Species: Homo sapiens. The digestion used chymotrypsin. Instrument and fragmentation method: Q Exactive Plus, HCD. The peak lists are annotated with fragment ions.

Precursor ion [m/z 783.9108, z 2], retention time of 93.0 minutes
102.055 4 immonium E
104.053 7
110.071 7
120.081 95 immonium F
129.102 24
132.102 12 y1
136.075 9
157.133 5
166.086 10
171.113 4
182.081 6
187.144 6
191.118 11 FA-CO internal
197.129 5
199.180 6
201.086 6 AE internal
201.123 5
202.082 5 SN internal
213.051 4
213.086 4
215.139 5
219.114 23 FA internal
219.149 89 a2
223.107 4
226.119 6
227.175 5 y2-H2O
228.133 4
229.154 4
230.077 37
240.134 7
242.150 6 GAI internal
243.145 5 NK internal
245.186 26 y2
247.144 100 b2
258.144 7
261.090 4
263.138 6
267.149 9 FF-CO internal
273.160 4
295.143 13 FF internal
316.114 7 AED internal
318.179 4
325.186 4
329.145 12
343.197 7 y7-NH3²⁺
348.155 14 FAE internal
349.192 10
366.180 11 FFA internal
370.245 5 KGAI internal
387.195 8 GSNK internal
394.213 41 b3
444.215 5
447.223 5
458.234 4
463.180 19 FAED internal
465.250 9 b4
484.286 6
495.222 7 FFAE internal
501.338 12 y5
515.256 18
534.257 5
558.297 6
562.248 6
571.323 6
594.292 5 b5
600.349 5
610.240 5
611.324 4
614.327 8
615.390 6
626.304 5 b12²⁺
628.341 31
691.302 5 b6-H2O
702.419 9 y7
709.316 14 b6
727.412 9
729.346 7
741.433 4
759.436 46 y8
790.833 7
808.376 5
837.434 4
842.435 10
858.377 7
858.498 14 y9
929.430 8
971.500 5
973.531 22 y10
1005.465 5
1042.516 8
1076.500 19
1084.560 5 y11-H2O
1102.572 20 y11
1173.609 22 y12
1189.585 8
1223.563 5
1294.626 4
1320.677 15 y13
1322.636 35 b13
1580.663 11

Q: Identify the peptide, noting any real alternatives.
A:
1. VFFAEDVGSNKGAII	99%

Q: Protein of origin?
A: Amyloid-beta precursor protein (APP, P05067), residues 689 to 703.

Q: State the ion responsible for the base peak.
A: The signal at m/z 247.144 corresponds to b2, namely the first 2 residues (VF), charge 1+.

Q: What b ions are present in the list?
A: b2, b3, b4, b5, b6, b12 and b13.